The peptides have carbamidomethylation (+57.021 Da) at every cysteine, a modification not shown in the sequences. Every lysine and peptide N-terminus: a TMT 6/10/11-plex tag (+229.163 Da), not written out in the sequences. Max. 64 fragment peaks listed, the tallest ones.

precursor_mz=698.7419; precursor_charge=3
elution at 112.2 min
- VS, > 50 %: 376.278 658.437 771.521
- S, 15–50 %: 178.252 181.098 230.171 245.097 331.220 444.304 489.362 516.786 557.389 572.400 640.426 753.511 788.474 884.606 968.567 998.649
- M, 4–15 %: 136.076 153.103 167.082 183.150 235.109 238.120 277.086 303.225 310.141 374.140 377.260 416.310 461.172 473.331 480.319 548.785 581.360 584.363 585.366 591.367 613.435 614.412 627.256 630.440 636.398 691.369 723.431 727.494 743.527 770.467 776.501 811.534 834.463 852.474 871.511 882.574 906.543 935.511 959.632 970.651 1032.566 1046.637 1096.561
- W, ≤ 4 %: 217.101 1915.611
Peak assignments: y1 +K 376.28, y2 +L 489.36, y3 +M[+15.9949] 636.40, y4 +S 723.43, y5 +E 852.47, y7 +PM[+15.9949] 1096.56, y7^2 548.79, b1 +T 331.22, b2 +I 444.30, b3 +L 557.39, b4 +T 658.44, b5 +L 771.52, b6 +I 884.61, b7 +N 998.65, y3-CH4SO 572.40, y5-CH4SO 788.47, y5-H2O 834.46, y6-CH4SO 935.51, y7-CH4SO 1032.57, y7-CH4SO^2 516.79, b4-H2O 640.43, b5-H2O 753.51, a1 303.23, a2 416.31, a4 630.44, a5 743.53, a7 970.65, internal-PM[+15.9949]-CO 217.10, internal-PM[+15.9949] 245.10, internal-M[+15.9949]E 277.09, internal-PM[+15.9949]E 374.14, internal-PM[+15.9949]ES 461.17, whole tag 230.17
Leading candidate: TILTLINPM[+15.9949]ESM[+15.9949]LK, probability 0.99
Modified residues: oxidation on M9 and oxidation on M12
Molecular formula: C87[13C]8H166N18[15N]2O27S2
Monoisotopic mass: 2093.1882 Da
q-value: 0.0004
Protein match: histidine kinase (Dhaf_1366, B8G2A4)

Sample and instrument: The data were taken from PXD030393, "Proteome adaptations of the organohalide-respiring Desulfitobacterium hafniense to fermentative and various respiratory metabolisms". Organism(s): Desulfitobacterium hafniense DCB-2. Conditions of this sample: strain: DCB-2; material: cells; extract: OFF-Gel peptide fraction; fraction: 07. The protease used was trypsin. Fragmentation was carried out by HCD, with Orbitrap Fusion Lumos as the instrument.